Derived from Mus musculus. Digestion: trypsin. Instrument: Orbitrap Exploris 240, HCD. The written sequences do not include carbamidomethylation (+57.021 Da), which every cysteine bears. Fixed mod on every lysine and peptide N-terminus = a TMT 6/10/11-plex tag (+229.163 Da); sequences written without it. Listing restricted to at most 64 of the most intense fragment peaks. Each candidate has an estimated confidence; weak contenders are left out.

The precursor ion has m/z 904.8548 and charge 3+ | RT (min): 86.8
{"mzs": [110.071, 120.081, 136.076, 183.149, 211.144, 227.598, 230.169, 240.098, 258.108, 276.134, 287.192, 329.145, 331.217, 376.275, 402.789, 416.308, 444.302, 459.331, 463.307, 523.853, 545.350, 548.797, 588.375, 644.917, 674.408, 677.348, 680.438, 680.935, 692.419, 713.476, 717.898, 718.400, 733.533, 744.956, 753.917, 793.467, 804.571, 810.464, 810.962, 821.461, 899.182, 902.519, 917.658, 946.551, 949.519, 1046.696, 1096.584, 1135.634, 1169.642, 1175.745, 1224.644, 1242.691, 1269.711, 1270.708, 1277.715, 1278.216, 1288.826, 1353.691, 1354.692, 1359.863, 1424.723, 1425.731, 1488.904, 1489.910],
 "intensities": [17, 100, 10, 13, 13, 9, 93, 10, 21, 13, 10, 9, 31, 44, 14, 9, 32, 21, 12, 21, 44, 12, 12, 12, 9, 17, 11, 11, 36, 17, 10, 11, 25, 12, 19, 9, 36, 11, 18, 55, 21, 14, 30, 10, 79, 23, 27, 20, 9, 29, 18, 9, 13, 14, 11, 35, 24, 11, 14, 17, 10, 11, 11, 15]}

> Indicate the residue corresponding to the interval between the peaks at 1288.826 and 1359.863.
Between the peaks lies a gap of 71.037, matching alanine (A), for which the residue mass is 71.037.

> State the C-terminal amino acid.
Lysine, i.e. K.

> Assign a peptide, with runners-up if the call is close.
TITFEQFQEALEELAKK, probability 0.99

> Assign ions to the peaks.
{"F immonium": 120.081, "whole tag": 230.169, "internal EQ-H2O": 240.098, "internal EQ": 258.108, "internal QF": 276.134, "internal QEA": 329.145, "b1": 331.217, "y1": 376.275, "y3²⁺": 402.789, "a2": 416.308, "b2": 444.302, "y4²⁺": 459.331, "y5²⁺": 523.853, "b3": 545.350, "y6²⁺": 588.375, "y7²⁺": 644.917, "b4-H2O": 674.408, "y8²⁺": 680.438, "y8²⁺ M+1": 680.935, "b4": 692.419, "y2": 733.533, "y9²⁺": 744.956, "a5": 793.467, "y3": 804.571, "b5": 821.461, "p-NH3³⁺": 899.182, "y4": 917.658, "y12²⁺": 946.551, "b6": 949.519, "y5": 1046.696, "b7": 1096.584, "y6": 1175.745, "b8": 1224.644, "y7": 1288.826, "b9": 1353.691, "b9 M+1": 1354.692, "y8": 1359.863, "b10": 1424.723, "b10 M+1": 1425.731, "y9": 1488.904, "y9 M+1": 1489.910}

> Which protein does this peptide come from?
Tubulin polymerization-promoting protein (Tppp, Q7TQD2), residues 109 to 125.